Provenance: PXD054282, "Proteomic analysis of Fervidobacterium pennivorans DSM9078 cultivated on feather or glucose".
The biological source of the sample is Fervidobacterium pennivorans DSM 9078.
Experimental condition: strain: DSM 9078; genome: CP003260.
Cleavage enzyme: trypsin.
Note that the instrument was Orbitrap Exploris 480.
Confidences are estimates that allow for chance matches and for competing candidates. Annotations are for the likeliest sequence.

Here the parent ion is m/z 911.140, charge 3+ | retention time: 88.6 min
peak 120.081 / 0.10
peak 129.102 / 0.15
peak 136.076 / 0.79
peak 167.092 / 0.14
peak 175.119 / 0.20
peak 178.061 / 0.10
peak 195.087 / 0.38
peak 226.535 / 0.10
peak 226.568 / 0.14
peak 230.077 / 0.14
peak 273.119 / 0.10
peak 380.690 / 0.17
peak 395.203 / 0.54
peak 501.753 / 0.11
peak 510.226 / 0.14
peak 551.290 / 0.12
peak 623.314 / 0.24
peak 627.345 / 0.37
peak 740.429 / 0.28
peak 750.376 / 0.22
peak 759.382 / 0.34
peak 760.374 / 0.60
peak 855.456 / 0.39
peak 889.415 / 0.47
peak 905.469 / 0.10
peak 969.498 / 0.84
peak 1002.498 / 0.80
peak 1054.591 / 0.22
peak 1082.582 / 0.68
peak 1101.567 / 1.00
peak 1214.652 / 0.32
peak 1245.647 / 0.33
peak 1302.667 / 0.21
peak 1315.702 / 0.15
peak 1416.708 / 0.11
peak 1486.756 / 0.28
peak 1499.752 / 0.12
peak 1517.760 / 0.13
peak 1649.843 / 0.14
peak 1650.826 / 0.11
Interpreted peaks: imm Y 136.08, y1 175.12, int DN 230.08, int GNT 273.12, y6²⁺ 380.69, y3 395.20, y8²⁺ 501.75, y4 510.23, y9²⁺ 551.29, y5 623.31, b5 627.35, b6 740.43, b13-H2O²⁺ 750.38, b13²⁺ 759.38, y6 760.37, b7 855.46, y7 889.42, parent-NH3³⁺ 905.47, b8 969.50, y8 1002.50, a9 1054.59, b9 1082.58, y9 1101.57, y10 1214.65, b10 1245.65, b11 1302.67, y11 1315.70, b12 1416.71, y13 1486.76, b13-H2O 1499.75, b13 1517.76
Assignment: RLEIDLDNIYGNTIVLEHLDGYR - 0.99
Backbone bonds with an ion: 17 of 22; Protein: Metalloendopeptidase-like membrane protein (Ferpe_0361, H9UAF8); Residues: 86-108; Species: Fervidobacterium pennivorans; Precursor neutral mass: 2730.398 Da; Residues the ladder does not order: R1-D5, G21-Y22